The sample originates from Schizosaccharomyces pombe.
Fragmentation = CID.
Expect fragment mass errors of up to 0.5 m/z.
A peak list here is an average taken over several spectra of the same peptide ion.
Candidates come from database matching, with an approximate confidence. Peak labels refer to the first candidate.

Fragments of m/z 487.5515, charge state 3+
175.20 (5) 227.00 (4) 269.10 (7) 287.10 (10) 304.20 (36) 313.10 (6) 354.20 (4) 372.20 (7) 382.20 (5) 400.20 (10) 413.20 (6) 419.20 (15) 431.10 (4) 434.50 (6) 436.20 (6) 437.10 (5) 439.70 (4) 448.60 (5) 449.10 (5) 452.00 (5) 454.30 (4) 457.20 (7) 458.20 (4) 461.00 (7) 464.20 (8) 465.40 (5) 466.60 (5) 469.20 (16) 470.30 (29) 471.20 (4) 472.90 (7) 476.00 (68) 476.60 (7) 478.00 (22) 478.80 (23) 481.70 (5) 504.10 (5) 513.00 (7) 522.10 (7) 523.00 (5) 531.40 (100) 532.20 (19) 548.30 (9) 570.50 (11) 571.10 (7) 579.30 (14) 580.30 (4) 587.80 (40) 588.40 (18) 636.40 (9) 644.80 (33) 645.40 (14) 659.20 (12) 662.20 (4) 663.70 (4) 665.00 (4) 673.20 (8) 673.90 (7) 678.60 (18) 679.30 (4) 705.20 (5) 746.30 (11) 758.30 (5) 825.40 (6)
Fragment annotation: 175.20 -> y1+; 269.10 -> b3-H2O+; 287.10 -> b3+; 304.20 -> y2+; 382.20 -> b4-H2O+; 400.20 -> b4+ or b7++; 413.20 -> y6++; 419.20 -> y3+; 457.20 -> b8++; 531.40 -> y8++; 548.30 -> y4+; 570.50 -> b10-H2O++; 587.80 -> y9++; 636.40 -> b6+; 644.80 -> y10++; 662.20 -> y5+; 825.40 -> y6+
ID: DGNLVHYNEDER (99%)
Molecular formula: C60H89N19O24
Cleavages seen: 9 of 11
Protein's organism: Schizosaccharomyces pombe